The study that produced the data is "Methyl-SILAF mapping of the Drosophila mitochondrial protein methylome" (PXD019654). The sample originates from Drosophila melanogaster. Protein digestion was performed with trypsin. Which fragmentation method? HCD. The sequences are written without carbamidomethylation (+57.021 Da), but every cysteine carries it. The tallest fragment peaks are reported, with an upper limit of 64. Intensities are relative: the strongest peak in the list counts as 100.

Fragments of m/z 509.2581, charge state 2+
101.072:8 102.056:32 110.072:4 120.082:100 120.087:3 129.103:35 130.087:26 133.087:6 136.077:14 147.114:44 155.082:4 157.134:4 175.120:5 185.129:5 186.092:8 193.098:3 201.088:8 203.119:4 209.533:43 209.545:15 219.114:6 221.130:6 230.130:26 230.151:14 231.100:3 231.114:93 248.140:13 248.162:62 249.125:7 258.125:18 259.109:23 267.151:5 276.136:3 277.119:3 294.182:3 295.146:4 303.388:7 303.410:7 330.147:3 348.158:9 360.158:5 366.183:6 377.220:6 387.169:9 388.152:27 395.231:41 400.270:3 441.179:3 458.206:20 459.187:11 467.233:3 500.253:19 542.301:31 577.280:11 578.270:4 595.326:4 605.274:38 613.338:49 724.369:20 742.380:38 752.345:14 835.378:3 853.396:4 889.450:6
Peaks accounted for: 147.11 = y1 | 248.16 = y2 | 395.23 = y3 | 542.30 = y4 | 613.34 = y5 | 742.38 = y6 | 889.45 = y7 | 276.14 = b2 | 129.10 = y1-H2O | 130.09 = y1-NH3 | 230.15 = y2-H2O | 377.22 = y3-H2O | 595.33 = y5-H2O | 724.37 = y6-H2O | 258.13 = b2-H2O | 259.11 = b2-NH3 | 387.17 = b3-H2O | 388.15 = b3-NH3 | 458.21 = b4-H2O | 459.19 = b4-NH3 | 605.27 = b5-H2O | 752.35 = b6-H2O | 853.40 = b7-H2O | 101.07 = a1 | 248.14 = a2 | 500.25 = parent-H2O^2 | 201.09 = internal-EA | 219.11 = internal-AF | 221.13 = internal-FT-CO | 231.11 = internal-FT-H2O | 249.13 = internal-FT | 267.15 = internal-FF-CO | 277.12 = internal-FE | 295.15 = internal-FF | 330.15 = internal-FEA-H2O | 348.16 = internal-FEA | 366.18 = internal-AFF | 467.23 = internal-AFFT | 102.06 = imm(E) | 120.08 = imm(F)
Leading candidate: QFEAFFTK (secure, 99%)
Mods: none | Molecular formula: C50H68N10O13 | Error: +4.8 ppm | Share of listed intensity explained: 82% | Backbone bonds with an ion: 7 of 7 | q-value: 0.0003 | Protein's organism: Drosophila melanogaster | Neutral mass: 1016.502 Da